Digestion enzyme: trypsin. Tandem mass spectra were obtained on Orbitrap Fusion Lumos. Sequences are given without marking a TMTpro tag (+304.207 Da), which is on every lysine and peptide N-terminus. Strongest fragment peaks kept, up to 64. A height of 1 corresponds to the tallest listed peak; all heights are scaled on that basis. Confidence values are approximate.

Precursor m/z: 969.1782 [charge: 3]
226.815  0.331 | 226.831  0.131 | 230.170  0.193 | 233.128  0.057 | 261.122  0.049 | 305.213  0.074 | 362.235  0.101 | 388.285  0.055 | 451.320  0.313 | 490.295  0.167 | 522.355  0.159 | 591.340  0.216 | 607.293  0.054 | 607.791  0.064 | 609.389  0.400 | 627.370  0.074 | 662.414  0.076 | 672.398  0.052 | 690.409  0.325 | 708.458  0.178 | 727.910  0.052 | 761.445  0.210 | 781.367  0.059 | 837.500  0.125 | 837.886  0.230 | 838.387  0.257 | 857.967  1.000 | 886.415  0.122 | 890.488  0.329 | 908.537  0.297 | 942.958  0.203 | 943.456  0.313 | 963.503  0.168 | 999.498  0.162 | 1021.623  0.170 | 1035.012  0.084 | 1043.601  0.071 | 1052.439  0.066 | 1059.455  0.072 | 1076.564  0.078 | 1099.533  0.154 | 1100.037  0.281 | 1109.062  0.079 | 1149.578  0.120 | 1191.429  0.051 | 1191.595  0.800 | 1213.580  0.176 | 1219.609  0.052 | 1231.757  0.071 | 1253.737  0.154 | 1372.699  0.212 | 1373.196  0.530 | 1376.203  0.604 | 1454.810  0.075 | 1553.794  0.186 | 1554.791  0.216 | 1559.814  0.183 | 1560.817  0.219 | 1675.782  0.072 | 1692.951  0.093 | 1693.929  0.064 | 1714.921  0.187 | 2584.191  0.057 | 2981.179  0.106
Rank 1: no reliable match
Neutral mass: 2904.513 Da